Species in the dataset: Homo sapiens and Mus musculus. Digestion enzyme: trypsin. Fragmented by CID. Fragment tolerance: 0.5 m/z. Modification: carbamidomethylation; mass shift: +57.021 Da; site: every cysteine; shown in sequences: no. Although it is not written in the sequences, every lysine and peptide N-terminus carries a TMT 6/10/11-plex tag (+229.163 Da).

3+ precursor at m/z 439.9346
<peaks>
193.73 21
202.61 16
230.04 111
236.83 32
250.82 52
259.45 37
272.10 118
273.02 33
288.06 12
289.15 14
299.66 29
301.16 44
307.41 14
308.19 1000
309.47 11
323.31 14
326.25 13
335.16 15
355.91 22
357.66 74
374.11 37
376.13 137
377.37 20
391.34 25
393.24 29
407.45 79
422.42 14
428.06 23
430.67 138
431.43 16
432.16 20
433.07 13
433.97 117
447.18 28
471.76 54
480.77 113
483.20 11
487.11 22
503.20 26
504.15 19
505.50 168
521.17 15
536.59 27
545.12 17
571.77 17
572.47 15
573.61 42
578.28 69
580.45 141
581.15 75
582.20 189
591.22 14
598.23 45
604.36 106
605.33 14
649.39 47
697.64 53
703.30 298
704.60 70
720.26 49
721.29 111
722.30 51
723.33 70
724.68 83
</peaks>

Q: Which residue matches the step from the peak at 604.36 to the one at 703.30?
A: That is a gap of 98.94, so it matches valine (V) (residue mass 99.07).

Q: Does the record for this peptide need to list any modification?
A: Modifications to report: none.

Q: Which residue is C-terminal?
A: Lysine, symbol K.

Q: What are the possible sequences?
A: RNDVVEK
Match confidence: confident, 99%
Also possible: n/a

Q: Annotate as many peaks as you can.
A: y1 376.13; y3 604.36; y4 703.30; b3^2 308.19; b4^2 357.66; b6^2 471.76; b3-NH3 598.23; p-H2O^3 433.97; y3 13C 605.33

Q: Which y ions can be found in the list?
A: y1, y3 and y4.

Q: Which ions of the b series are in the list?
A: b3, b4 and b6.

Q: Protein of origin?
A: Tumor necrosis factor receptor superfamily member 21 (TNFRSF21, O75509, Homo sapiens), residues 487 to 493; the same sequence is also encoded elsewhere (other genes: 1).

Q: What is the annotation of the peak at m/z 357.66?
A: Peak at m/z 357.66, assigned b4^2: the first 4 residues (RNDV), charge 2+.